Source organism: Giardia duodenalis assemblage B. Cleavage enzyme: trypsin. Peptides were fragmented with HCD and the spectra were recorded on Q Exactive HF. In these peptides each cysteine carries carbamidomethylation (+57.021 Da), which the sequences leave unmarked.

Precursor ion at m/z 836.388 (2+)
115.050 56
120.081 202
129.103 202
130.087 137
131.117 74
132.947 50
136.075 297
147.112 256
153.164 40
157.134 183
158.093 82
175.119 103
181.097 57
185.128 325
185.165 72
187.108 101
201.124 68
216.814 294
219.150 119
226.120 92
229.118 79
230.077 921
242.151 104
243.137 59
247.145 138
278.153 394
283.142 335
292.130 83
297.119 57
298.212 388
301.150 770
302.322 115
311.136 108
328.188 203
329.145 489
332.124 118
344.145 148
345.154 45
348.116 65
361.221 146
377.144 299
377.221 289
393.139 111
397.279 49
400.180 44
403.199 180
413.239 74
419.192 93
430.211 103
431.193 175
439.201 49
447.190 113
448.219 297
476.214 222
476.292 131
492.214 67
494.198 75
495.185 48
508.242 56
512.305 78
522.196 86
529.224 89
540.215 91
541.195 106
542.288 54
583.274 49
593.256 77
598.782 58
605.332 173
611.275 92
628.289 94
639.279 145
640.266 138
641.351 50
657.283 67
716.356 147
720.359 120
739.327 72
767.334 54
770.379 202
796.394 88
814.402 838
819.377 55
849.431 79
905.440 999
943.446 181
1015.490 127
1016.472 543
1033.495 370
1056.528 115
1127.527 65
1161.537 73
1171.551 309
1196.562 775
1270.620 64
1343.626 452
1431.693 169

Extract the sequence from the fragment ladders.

Since the precursor at m/z 836.388 has charge 2+, its neutral mass is 1670.761 Da.

y series, C-terminal end first, starting from the mass of water plus a proton (19.018):
y1 147.112: +128.094 = K
y2 278.153: +131.041 = M
y3 377.221: +99.068 = V
y4 476.292: +99.071 = V
y5 605.332: +129.040 = E
y6 720.359: +115.027 = D
y8 905.440: +185.081 = maybe A + N, or G + Q; order not shown
y9 1033.495: +128.055 = Q
y10 1196.562: +163.067 = Y
y11 1343.626: +147.064 = F
The whole peptide (MH+) lies 328.14 above the last y ion, matching a gap, left open

Take a proton (1.007) as the start and read the b series from the N-terminus:
b? 115.050: +114.043 = perhaps N, or G + G
b? 230.077: +115.027 = D
b? 329.145: +99.068 = V
b? 476.214: +147.069 = F
b? 639.279: +163.065 = Y
b? 767.334: +128.055 = Q

Putting the steps together: <gap 114.043>DVFYQ<gap 185.081>DEVVMK. This is not a full sequence.

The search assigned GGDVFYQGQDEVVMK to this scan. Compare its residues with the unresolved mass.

114.043 = GG (calculated 114.043)
185.081 = GQ (calculated 185.080)
Whole peptide: calculated 1670.761 Da, measured 1670.761.

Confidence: 99%
Fragment assignments:
b2	115.050
immonium F	120.081
y1-H2O	129.103
y1-NH3	130.087
immonium Y	136.075
y1	147.112
EV-CO internal	201.124
VF-CO internal	219.150
EV internal	229.118
b3	230.077
VF internal	247.145
y2	278.153
YQ internal	292.130
a4	301.150
b4-H2O	311.136
EVV internal	328.188
b4	329.145
DEV internal	344.145
y3	377.221
GDVF internal	419.192
a5	448.219
b5	476.214
y4	476.292
y9-H2O++	508.242
y10++	598.782
y5	605.332
b6	639.279
y6	720.359
b7	767.334
y8	905.440
y9-H2O	1015.490
y9-NH3	1016.472
y9	1033.495
y10	1196.562
y11	1343.626